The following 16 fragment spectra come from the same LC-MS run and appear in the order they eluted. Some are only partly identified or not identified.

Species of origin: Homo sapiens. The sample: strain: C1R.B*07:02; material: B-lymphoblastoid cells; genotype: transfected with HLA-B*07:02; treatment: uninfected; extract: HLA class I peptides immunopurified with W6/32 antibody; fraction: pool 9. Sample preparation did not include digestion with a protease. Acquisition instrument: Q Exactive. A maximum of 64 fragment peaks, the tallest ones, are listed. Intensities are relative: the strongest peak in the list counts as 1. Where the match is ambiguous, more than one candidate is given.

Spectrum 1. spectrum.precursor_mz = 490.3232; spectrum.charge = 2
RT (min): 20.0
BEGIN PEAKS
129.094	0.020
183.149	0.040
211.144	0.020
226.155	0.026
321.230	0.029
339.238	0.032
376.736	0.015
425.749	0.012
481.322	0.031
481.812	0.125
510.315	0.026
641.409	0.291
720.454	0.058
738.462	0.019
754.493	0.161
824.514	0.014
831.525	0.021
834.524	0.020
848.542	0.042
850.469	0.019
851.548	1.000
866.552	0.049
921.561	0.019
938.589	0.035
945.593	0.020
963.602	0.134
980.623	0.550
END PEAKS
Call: KPLPRAGKL
Confidence: 95%
Mods: none | Bonds covered: 5 of 8 | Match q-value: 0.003 | Protein's organism: Homo sapiens
Identified fragments: 851.548 y8, 641.409 y6, 754.493 y7, 481.812 parent-NH3 2+, 720.454 b7, 848.542 b8, 183.149 int. PL-CO, 339.238 b3, 481.322 parent-H2O 2+, 321.230 b3-H2O, 510.315 int. PRAGK, 226.155 b2, 831.525 b8-NH3, 834.524 y8-NH3, 211.144 int. PL

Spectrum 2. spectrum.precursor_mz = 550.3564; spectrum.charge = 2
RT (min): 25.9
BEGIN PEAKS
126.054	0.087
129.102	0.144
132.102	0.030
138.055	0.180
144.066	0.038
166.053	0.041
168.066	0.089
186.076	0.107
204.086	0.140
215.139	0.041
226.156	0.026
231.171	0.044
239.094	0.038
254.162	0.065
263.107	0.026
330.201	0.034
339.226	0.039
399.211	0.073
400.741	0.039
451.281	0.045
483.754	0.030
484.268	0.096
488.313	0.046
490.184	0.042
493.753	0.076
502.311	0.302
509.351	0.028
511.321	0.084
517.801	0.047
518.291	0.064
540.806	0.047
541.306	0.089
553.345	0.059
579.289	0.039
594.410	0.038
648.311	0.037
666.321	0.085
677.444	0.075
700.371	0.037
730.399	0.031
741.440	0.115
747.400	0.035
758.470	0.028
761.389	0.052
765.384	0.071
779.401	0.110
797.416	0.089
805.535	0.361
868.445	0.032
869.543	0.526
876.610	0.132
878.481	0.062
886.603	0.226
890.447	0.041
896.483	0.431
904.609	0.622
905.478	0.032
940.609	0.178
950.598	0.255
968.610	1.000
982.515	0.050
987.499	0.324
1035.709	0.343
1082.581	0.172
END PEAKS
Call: unassigned

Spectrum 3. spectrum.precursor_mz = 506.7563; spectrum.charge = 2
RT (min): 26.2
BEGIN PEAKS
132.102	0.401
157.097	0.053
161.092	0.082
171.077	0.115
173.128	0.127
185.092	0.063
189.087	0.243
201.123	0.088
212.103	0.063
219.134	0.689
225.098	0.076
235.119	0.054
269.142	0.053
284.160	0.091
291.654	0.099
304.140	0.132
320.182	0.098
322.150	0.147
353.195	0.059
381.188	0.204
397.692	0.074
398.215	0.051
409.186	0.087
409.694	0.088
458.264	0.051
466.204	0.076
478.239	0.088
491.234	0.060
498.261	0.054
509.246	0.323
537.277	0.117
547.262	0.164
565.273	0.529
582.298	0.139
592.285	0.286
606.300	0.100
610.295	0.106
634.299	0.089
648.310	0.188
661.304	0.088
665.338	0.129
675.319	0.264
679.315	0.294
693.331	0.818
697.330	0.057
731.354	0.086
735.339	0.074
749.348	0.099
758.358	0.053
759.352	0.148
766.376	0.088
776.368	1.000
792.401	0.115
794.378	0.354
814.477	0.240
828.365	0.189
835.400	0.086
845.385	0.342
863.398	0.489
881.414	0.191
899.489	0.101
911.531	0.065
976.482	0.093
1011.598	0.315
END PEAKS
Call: SPHSGVQTSL
Confidence: 99%
Mods: none | Bonds covered: 8 of 9 | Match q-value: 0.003 | Protein's organism: Homo sapiens
Identified fragments: 776.368 b8-H2O, 693.331 b7, 219.134 y2, 565.273 b6, 863.398 b9-H2O, 132.102 y1, 794.378 b8, 675.319 b7-H2O, 189.087 int. TS, 381.188 a4, 881.414 b9, 547.262 b6-H2O, 322.150 b3, 304.140 b3-H2O, 665.338 a7, 537.277 a6, 171.077 int. TS-H2O, 606.300 int. PHSGVQ, 320.182 y3, 201.123 y2-H2O, 478.239 int. PHSGV, 409.186 b4, 161.092 int. TS-CO, 225.098 int. HS, 466.204 b5, 397.692 b8 2+, 185.092 b2, 235.119 int. PH, 157.097 a2

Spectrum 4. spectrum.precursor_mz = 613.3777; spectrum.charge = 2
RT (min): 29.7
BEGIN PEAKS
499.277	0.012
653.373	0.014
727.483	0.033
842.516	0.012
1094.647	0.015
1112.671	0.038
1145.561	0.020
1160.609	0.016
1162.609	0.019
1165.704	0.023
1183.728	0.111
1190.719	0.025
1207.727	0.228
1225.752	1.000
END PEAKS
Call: RARDARVVGLL
Confidence: 90%
Mods: none | Bonds covered: 3 of 10 | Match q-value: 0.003 | Protein's organism: Homo sapiens
Identified fragments: 1225.752 parent, 727.483 y7, 1094.647 b10, 499.277 b4, 842.516 y8

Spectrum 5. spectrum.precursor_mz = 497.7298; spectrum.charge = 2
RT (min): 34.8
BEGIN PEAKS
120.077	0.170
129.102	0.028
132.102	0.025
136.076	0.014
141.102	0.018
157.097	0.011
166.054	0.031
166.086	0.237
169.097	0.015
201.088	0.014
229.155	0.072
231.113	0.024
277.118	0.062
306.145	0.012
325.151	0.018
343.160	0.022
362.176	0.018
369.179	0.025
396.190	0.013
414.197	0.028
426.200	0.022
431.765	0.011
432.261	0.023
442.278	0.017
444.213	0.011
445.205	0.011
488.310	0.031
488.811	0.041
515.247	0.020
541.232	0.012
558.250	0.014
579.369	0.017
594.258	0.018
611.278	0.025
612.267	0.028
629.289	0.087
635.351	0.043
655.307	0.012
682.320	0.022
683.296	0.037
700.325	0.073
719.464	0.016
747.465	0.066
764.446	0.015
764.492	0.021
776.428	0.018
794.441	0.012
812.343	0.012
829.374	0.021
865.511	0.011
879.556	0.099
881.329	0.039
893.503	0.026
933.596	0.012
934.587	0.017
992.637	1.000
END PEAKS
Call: APSSATNAEF
Confidence: 99%
Mods: none | Bonds covered: 7 of 9 | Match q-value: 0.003 | Protein's organism: Homo sapiens
Identified fragments: 166.086 y1, 629.289 b7, 700.325 b8, 277.118 y2-H2O, 683.296 b8-NH3, 612.267 b7-NH3, 414.197 b5, 611.278 b7-H2O, 343.160 b4, 682.320 b8-H2O, 829.374 b9, 515.247 b6, 141.102 a2, 325.151 b4-H2O, 169.097 b2, 558.250 int. PSSATN, 396.190 b5-H2O, 812.343 b9-NH3

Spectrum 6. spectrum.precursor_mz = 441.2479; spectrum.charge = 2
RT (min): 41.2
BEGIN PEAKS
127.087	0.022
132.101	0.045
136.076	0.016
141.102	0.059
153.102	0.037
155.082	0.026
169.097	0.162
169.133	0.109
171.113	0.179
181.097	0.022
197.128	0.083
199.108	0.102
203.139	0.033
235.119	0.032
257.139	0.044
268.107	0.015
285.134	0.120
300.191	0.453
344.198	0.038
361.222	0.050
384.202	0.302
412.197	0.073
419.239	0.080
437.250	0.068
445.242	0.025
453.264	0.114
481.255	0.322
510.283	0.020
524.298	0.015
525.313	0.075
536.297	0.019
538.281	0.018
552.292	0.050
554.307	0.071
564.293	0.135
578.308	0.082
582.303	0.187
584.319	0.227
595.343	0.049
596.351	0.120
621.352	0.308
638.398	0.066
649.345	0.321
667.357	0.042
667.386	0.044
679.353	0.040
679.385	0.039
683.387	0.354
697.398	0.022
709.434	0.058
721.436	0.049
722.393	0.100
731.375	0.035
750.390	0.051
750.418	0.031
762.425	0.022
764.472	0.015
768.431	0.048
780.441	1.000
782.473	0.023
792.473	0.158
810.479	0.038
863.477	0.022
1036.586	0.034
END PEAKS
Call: unknown

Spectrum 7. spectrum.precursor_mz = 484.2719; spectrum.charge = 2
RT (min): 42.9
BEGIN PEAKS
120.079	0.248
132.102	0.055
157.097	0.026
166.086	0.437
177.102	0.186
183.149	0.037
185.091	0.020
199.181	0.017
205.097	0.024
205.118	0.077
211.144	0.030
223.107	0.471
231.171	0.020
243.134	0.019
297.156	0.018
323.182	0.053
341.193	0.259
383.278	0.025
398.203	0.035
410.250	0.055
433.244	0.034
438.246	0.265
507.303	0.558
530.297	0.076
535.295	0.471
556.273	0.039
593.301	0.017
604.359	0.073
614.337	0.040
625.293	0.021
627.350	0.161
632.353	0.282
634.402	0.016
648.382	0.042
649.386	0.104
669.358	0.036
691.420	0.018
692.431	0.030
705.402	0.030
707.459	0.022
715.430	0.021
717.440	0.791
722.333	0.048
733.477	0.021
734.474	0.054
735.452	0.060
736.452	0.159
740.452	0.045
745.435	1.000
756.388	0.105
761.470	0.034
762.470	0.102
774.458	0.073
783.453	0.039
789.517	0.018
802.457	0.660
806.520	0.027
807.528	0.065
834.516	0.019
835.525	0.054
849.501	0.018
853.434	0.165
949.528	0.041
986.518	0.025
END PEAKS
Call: RPSPPPLGF
Confidence: 95%
Mods: none | Bonds covered: 6 of 8 | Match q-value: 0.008 | Protein's organism: Homo sapiens
Identified fragments: 745.435 b7, 717.440 a7, 802.457 b8, 507.303 a5, 535.295 b5, 223.107 y2, 166.086 y1, 632.353 b6, 438.246 b4, 341.193 b3, 120.079 Imm-F, 627.350 y6, 530.297 y5, 604.359 a6, 774.458 a8, 410.250 a4, 323.182 b3-H2O, 614.337 b6-H2O, 183.149 int. PL-CO, 433.244 y4, 211.144 int. PL, 157.097 int. PS-CO, 205.097 y2-H2O, 185.091 int. PS

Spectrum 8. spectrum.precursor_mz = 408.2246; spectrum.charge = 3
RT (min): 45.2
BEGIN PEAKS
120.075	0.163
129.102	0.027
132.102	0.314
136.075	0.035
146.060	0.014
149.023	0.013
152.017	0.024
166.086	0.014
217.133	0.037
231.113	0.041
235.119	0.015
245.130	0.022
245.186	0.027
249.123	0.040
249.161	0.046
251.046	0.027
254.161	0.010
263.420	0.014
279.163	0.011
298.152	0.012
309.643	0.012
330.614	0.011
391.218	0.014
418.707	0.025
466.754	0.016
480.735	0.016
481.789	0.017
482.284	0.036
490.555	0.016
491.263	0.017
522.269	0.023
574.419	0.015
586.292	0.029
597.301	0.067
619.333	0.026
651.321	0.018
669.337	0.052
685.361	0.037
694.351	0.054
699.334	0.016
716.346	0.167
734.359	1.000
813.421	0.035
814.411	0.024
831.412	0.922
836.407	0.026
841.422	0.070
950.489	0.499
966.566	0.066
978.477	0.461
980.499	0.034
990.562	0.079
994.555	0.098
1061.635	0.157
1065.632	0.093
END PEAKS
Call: HPREVDPFIL
Confidence: 98%
Mods: none | Bonds covered: 7 of 9 | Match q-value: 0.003 | Protein's organism: Homo sapiens
Identified fragments: 734.359 b6, 831.412 b7, 950.489 a8, 978.477 b8, 132.102 y1, 716.346 b6-H2O, 597.301 int. PREVD, 694.351 int. PREVDP, 217.133 int. PF-CO, 245.186 y2, 619.333 b5, 245.130 int. PF, 480.735 b8-H2O 2+, 235.119 b2, 391.218 b3, 254.161 int. PR

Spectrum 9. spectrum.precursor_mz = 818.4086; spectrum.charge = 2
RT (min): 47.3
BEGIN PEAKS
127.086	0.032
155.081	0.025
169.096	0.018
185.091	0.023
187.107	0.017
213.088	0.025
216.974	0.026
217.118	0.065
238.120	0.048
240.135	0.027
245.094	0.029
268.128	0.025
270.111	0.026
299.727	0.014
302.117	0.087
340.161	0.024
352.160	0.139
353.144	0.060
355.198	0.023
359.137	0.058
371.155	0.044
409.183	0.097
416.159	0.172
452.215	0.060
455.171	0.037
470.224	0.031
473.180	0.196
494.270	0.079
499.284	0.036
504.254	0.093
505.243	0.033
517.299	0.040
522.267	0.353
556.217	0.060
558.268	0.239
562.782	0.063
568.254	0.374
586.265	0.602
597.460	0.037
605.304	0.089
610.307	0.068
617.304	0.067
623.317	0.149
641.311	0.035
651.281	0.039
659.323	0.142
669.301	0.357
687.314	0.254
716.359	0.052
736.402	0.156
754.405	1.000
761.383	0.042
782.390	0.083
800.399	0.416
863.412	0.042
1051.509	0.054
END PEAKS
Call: DPGTVFVM[Oxidation]NKNISTP
Confidence: 80%
Identified fragments: 617.304 b6, 217.118 y2, 353.144 b4-H2O, 452.215 b5-H2O, 716.359 b7, 371.155 b4, 863.412 b8, 470.224 b5, 270.111 b3, 213.088 b2, 185.091 a2

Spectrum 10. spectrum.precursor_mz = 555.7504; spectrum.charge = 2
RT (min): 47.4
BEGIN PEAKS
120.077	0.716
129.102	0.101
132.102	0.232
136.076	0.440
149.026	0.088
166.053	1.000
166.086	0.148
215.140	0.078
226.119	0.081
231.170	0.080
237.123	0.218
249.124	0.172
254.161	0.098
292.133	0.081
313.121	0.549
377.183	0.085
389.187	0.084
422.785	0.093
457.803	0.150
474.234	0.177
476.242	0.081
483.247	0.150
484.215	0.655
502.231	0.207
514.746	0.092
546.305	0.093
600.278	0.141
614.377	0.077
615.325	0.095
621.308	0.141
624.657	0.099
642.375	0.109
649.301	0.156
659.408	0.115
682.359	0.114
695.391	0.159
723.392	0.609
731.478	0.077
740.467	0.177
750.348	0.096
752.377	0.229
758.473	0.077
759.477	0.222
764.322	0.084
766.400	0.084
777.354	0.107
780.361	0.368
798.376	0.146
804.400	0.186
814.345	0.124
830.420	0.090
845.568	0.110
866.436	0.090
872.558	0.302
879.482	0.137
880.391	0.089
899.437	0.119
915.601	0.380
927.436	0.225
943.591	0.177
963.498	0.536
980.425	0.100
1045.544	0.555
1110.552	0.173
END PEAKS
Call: QPAPPSGYFM[Oxidation]
Confidence: 90%
Mods: oxidation on M10 | Bonds covered: 4 of 9 | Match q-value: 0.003 | Protein's organism: Homo sapiens
Identified fragments: 166.053 y1, 313.121 y2, 136.076 Imm-Y, 780.361 b8-H2O, 927.436 b9-H2O, 502.231 int. PPSGY, 474.234 b5-NH3, 249.124 y2-CH4SO, 649.301 int. PPSGYF, 798.376 b8, 814.345 y7, 750.348 y7-CH4SO, 377.183 b4-NH3, 226.119 b2

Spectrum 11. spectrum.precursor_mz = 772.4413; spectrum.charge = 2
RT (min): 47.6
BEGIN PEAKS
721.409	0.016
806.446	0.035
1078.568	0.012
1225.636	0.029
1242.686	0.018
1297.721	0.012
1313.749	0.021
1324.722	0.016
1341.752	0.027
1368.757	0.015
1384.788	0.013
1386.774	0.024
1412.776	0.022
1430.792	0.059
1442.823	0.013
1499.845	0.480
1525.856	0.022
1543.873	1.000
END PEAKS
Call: TPRRNIPPYFVAL
Confidence: 90%
Mods: none | Bonds covered: 5 of 12 | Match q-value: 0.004 | Protein's organism: Homo sapiens
Identified fragments: 1543.873 parent, 806.446 y7, 1225.636 b10-NH3, 1341.752 b11, 1412.776 b12, 1313.749 a11, 1242.686 b10, 1324.722 b11-NH3, 721.409 b6-NH3, 1384.788 a12, 1442.823 y12, 1078.568 b9-NH3

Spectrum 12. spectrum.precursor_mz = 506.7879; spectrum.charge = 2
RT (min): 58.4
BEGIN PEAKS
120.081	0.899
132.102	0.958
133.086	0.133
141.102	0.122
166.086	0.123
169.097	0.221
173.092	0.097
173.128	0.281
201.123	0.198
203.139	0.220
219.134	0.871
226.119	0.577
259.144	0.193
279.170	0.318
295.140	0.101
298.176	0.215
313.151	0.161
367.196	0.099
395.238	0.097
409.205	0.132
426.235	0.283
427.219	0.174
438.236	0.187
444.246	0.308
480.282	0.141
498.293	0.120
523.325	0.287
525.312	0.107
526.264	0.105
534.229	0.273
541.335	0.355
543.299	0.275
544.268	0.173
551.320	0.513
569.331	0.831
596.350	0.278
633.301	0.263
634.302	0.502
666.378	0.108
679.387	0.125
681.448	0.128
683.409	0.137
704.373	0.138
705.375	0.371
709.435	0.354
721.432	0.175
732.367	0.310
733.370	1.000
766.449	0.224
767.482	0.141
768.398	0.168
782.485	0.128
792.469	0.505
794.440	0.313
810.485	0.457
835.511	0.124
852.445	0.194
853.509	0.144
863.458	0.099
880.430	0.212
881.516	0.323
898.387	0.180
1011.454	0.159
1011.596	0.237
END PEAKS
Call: APLSSLPQSL
Confidence: 95%
Mods: none | Bonds covered: 5 of 9 | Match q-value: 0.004 | Protein's organism: Homo sapiens
Identified fragments: 132.102 y1, 219.134 y2, 569.331 b6, 551.320 b6-H2O, 541.335 a6, 794.440 b8, 444.246 y4, 426.235 y4-H2O, 766.449 a8, 169.097 b2, 298.176 int. PLS, 201.123 y2-H2O, 438.236 b5-H2O, 427.219 y4-NH3, 313.151 int. PQS, 141.102 a2, 498.293 int. PLSSL, 666.378 b7, 295.140 int. PQS-H2O, 863.458 b9-H2O

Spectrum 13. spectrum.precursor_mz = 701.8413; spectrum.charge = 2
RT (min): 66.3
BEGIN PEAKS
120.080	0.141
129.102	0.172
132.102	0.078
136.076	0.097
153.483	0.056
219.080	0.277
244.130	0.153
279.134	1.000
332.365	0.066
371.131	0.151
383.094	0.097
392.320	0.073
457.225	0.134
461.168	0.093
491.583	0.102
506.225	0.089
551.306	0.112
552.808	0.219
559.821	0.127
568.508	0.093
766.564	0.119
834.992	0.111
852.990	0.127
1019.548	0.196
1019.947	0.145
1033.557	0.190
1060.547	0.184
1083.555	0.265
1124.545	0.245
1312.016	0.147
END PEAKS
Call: unknown

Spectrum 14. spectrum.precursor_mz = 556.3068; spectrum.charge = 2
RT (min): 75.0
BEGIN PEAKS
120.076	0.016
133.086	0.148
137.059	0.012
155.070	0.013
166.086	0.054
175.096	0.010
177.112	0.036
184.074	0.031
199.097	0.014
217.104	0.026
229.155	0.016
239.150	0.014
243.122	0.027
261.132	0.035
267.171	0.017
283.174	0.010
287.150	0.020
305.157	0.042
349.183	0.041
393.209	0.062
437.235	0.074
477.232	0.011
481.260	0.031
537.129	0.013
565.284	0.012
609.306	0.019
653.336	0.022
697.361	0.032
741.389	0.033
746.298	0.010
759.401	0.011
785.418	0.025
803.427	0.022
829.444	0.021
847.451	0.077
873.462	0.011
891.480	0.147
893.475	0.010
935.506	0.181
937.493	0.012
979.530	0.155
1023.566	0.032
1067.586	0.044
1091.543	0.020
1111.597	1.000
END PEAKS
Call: unknown

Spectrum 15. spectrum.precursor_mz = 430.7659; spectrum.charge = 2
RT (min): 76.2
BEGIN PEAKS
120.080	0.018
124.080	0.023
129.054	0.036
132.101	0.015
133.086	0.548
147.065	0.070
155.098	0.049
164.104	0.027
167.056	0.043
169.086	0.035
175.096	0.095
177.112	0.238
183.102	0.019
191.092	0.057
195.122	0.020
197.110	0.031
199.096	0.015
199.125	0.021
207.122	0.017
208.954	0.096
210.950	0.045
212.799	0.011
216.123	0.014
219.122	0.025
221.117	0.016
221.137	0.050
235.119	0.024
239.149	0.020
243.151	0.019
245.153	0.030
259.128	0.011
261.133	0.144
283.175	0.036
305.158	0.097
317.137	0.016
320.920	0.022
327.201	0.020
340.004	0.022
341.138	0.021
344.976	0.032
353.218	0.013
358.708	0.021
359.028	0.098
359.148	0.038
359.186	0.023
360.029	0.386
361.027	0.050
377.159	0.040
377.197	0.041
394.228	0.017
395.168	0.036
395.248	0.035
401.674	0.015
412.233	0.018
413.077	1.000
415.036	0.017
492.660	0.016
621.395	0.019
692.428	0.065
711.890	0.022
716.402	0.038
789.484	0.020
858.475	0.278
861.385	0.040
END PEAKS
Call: no confident match

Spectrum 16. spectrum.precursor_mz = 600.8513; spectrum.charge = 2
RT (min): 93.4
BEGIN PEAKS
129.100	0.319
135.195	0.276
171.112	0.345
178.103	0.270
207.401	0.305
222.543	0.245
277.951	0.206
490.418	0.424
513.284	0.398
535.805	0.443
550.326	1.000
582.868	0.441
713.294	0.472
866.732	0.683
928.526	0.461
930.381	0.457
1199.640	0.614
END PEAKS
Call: no reliable match